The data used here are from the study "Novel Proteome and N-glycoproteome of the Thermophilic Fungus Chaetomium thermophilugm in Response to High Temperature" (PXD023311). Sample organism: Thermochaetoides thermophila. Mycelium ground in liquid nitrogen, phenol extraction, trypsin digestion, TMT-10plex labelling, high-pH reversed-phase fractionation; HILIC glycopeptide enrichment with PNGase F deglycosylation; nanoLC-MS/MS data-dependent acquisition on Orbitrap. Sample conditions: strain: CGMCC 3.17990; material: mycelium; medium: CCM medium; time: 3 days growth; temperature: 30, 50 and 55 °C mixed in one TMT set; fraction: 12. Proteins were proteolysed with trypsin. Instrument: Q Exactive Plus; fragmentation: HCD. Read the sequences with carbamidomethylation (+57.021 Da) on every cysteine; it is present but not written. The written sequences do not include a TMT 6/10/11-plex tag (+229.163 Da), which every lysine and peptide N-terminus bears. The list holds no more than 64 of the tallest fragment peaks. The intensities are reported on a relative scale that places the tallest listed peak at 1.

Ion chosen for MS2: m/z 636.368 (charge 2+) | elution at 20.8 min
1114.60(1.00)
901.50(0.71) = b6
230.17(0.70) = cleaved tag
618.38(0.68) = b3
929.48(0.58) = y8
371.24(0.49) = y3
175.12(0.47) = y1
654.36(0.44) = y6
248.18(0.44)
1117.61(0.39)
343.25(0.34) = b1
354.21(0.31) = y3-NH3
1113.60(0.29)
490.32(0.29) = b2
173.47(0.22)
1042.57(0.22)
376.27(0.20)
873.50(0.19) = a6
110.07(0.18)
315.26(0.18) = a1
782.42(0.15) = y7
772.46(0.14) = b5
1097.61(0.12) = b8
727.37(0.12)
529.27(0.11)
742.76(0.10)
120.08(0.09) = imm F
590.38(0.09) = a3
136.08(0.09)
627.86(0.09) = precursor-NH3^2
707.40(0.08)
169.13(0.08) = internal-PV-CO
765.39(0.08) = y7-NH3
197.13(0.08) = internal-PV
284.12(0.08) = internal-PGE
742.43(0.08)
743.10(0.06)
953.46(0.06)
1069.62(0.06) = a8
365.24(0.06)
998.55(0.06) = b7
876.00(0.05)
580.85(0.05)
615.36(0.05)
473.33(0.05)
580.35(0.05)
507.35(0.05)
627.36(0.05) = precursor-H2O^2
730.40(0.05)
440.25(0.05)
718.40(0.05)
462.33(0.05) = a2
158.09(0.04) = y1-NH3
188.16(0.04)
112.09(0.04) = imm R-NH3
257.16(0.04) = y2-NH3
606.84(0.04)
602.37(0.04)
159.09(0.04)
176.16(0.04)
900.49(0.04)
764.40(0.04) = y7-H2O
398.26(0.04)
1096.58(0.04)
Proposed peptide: LFQPGEPVR (very high)
Molecular formula: C56[13C]4H95N14[15N]O15
Calculated monoisotopic mass: 1270.7237 Da
Intensity explained: 60%
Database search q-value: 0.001
Measured neutral mass: 1270.721 Da